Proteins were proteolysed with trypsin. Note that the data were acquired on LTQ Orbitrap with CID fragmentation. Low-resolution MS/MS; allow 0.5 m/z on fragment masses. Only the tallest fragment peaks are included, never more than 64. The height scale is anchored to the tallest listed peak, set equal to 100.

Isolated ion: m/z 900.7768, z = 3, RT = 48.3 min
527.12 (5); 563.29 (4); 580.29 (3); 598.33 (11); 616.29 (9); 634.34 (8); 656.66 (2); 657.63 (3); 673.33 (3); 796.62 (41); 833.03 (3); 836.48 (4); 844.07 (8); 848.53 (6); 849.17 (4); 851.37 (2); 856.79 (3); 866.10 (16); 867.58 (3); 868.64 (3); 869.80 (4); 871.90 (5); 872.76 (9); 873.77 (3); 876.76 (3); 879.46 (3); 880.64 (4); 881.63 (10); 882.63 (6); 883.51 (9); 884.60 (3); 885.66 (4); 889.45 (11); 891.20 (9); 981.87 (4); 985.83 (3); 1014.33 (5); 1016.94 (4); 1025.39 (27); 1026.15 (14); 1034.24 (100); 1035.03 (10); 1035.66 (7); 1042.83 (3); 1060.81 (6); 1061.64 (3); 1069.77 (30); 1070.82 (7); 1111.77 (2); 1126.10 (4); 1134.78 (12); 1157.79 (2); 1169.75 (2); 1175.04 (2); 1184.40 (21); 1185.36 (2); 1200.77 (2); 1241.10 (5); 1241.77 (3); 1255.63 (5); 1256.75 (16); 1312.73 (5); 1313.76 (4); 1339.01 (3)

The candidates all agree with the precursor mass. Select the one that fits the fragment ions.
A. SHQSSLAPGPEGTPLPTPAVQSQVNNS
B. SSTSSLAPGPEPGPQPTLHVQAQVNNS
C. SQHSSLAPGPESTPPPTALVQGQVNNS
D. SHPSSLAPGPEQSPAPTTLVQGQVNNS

Best fit: B

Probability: 99%
Assignments: 563.29 = b6 | 616.29 = b7-H2O | 634.34 = b7 | 796.62 = b17(2+) | 844.07 = y16(2+) or b18-H2O(2+) | 1014.33 = b11 | 1034.24 = y20(2+) | 1069.77 = y21(2+) | 1134.78 = b23(2+) | 1169.75 = y23(2+) | 1184.40 = b24(2+) | 1241.10 = b25(2+)